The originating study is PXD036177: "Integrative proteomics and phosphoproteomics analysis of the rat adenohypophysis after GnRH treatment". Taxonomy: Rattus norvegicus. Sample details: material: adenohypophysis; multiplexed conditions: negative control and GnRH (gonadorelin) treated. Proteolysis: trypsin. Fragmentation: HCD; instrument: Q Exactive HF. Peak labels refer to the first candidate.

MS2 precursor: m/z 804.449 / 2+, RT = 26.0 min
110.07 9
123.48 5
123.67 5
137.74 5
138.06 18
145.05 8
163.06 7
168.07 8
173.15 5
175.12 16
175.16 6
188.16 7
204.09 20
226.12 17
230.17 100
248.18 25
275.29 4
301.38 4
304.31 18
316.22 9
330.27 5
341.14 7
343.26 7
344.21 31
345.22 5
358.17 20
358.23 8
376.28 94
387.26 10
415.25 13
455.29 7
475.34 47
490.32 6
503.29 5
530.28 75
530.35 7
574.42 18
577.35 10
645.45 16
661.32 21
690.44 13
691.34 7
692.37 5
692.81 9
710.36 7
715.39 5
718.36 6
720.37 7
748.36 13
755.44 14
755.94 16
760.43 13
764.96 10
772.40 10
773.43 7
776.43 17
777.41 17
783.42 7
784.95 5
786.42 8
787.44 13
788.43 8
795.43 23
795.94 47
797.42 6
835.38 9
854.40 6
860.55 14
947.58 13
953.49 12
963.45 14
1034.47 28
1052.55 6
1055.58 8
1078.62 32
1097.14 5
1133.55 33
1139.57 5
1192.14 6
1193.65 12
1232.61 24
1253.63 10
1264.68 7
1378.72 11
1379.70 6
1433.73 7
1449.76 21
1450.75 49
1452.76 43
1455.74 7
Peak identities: 230.17 intact tag | 316.22 a1+ | 344.21 b1+ | 376.28 y1+ | 387.26 y5++ | 415.25 b2+ | 475.34 y2+ | 530.28 b3+ | 574.42 y3+ | 645.45 y4+ | 661.32 b4+ | 748.36 b5+ | 795.43 prec-H2O++ | 795.94 prec-NH3++ | 835.38 b6+ | 860.55 y6+ | 947.58 y7+ | 963.45 b7+ | 1034.47 b8+ | 1078.62 y8+ | 1133.55 b9+ | 1193.65 y9+ | 1232.61 b10+ | 1264.68 y10+
Proposed peptide: [TMT6plex]-NADMSSQAVVK[TMT6plex] (confidence 99%)
Modified residues: a TMT 6/10/11-plex tag on the N-terminus and a TMT 6/10/11-plex tag on K11; Monoisotopic mass: 1606.8754 Da; Intensity explained: 51%; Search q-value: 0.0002; Source protein: Proline-rich coiled-coil 2C (Prrc2c, A0ABK0LXS5); Position in protein: 1502-1512